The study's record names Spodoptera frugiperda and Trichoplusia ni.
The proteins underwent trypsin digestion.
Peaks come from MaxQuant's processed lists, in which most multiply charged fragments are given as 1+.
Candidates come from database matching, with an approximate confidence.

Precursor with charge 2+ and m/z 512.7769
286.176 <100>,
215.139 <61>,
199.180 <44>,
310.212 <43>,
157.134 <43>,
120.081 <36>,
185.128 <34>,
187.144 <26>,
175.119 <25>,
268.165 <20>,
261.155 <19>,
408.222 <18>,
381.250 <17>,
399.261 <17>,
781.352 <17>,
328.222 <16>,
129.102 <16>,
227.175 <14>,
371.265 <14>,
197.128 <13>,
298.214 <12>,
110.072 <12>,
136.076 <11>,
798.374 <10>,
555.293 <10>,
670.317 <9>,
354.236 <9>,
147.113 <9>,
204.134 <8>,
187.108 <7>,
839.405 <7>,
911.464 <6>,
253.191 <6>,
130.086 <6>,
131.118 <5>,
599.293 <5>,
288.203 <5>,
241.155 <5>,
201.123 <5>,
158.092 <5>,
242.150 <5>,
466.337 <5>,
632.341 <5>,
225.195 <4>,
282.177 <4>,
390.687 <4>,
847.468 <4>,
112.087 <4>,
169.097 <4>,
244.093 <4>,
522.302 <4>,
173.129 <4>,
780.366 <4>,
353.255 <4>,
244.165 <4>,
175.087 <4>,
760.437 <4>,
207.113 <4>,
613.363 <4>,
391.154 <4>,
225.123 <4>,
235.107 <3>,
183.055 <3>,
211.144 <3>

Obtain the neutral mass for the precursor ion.
1023.539 Da, where the mass equals 2 times (m/z − 1.00728).

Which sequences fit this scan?
LLQDFFGGK [99%]

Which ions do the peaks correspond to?
199.18 a2, 120.08 imm. F, 261.16 y3, 408.22 y4, 781.35 y7-17, 129.10 y1-18, 227.18 b2, 798.37 y7, 555.29 y5, 670.32 y6, 147.11 y1, 204.13 y2, 187.11 y2-17, 911.46 y8, 130.09 y1-17, 390.69 y7-18^2, 780.37 y7-18

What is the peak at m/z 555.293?
m/z 555.293 is labelled y5, which refers to the last 5 residues (FFGGK), charge 1+.

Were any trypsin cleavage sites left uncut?
Missed sites: 0.

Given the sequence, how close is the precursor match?
The calculated m/z is 512.7767, so the error is +0.3 ppm.

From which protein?
Heat shock protein 68 (SFRICE007371.2, A0A2H1WPI7, Spodoptera frugiperda), residues 348 to 356.